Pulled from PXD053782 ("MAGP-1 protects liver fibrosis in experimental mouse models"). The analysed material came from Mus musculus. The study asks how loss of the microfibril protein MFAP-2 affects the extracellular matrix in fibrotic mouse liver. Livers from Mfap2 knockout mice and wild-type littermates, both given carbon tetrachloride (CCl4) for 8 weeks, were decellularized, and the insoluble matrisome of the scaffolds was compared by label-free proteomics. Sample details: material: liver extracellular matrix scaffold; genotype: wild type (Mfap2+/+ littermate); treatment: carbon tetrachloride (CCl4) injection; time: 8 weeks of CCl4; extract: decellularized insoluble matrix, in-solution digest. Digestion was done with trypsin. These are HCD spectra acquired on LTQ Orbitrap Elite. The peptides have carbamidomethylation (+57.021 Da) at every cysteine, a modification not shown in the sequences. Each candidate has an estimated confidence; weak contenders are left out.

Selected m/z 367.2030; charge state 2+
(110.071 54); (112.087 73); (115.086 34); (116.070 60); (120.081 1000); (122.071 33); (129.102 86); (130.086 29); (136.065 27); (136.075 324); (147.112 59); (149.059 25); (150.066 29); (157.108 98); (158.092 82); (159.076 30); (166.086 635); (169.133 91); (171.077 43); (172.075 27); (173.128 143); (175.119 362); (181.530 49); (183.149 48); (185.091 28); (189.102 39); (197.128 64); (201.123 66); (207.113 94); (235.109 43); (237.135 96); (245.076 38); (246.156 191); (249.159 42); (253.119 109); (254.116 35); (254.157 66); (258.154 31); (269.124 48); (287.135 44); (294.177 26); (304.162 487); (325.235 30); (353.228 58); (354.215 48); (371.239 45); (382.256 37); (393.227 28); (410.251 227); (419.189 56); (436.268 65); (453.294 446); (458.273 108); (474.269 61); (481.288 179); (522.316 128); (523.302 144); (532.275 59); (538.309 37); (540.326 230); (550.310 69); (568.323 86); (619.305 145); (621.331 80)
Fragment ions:
166.086	y1 +F
253.119	y2 +S
254.157	b2 +RP
353.228	b3 +V
410.251	b4 +G
481.288	b5 +A
568.323	b6 +S
235.109	y2-H2O
237.135	b2-NH3
393.227	b4-NH3
550.310	b6-H2O
325.235	a3
382.256	a4
453.294	a5
540.326	a6
112.087	imm(R-NH3)
120.081	imm(F)
Match: RPVGASF (95%)
Modifications: none
Elemental formula: C33H52N10O9
Theoretical neutral mass: 732.3919 Da
Precursor mass error: -0.6 ppm
Matched intensity: 46%
Bonds covered: 5 of 6
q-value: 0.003
Source protein: Protein transport protein Sec31A (Sec31a, Q3UPL0)
Taxon: Mus musculus
Neutral mass: 732.391 Da
Peptide ends: one end was not made by the enzyme
Stretches of unproven order: R1-P2